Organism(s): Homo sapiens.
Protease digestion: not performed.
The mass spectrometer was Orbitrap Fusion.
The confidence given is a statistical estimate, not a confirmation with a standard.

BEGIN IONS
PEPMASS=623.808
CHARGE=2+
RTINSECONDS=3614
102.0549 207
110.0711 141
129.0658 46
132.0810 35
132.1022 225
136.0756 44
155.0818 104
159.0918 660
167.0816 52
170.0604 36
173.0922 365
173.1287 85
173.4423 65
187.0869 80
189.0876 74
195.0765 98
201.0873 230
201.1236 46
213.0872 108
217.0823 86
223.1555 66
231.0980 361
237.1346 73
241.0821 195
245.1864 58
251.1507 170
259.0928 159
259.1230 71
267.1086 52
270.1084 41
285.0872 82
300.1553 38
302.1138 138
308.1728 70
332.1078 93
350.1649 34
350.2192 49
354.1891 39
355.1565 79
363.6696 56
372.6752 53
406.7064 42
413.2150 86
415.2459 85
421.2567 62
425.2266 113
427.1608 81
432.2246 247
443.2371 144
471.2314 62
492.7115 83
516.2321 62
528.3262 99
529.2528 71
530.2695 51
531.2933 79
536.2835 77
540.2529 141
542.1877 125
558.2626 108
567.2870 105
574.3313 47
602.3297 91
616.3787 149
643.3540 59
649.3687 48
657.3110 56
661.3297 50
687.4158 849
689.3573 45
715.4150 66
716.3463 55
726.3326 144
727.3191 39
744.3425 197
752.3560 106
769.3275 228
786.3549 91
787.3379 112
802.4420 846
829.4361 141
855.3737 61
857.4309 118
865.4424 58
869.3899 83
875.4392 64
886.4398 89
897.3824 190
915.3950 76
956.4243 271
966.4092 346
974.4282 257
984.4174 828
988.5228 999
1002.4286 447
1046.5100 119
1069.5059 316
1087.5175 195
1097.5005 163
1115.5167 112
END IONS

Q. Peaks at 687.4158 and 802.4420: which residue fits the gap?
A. The separation is 115.0262, consistent with aspartate (D) at residue mass 115.0269.

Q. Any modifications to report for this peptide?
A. No, there is none to report.

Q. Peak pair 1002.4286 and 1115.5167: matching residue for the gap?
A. The spacing comes out at 113.0881. That corresponds to leucine or isoleucine (L/I), residue mass 113.0841.

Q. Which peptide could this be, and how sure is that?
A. EEWDARQSII (very high)

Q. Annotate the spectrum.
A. 102.0549: a1+, 132.1022: y1+, 159.0918: imm. W, 173.1287: int SI-CO, 201.1236: int SI, 231.0980: a2+, 241.0821: b2-H2O+, 245.1864: y2+, 259.0928: b2+, 302.1138: int WD, 427.1608: b3-H2O+, 443.2371: int ARQS, 471.2314: int DARQ, 492.7115: b8-H2O++, 529.2528: int WDAR, 542.1877: b4-H2O+, 558.2626: b9++, 616.3787: y5+, 687.4158: y6+, 769.3275: b6-H2O+, 787.3379: b6+, 802.4420: y7+, 897.3824: b7-H2O+, 915.3950: b7+, 974.4282: a8+, 984.4174: b8-H2O+, 988.5228: y8+, 1002.4286: b8+, 1087.5175: a9+, 1097.5005: b9-H2O+, 1115.5167: b9+
Likely co-fragmented peptide: AESEDLAVHLY (2+), giving 201.0873: b2+, 432.2246: y3+, 531.2933: y4+, 602.3297: y5+, 715.4150: y6+, 1046.5100: y9+